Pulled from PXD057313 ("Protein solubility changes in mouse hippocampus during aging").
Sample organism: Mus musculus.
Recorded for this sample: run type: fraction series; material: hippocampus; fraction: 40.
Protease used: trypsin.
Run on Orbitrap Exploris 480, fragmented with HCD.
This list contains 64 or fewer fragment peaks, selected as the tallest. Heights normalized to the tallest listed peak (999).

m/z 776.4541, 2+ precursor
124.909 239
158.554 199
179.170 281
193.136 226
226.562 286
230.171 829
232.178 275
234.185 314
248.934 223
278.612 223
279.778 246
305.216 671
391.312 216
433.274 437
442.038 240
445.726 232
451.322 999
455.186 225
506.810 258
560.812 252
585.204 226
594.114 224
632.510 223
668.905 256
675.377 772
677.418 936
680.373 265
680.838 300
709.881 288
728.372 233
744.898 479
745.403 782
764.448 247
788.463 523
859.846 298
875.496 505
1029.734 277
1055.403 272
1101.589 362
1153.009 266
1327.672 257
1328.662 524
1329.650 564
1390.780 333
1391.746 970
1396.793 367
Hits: {"[TMTpro]-QQNLSPEK[TMTpro]": "fairly confident"}
Mods: a TMTpro tag on the N-terminus and a TMTpro tag on K8
Calculated mass: 1550.8914 Da
Share of listed intensity explained: 31%
Bond coverage: 5 of 7
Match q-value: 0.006
Residues the ladder does not order: Q2-N3, P6-E7
Ions assigned: 451.32 is y1 | 677.42 is y3 | 675.38 is b3 | 305.22 is tag ion | 788.46 is b4 | 875.50 is b5 | 433.27 is b1 | 1101.59 is b7 | 764.45 is y4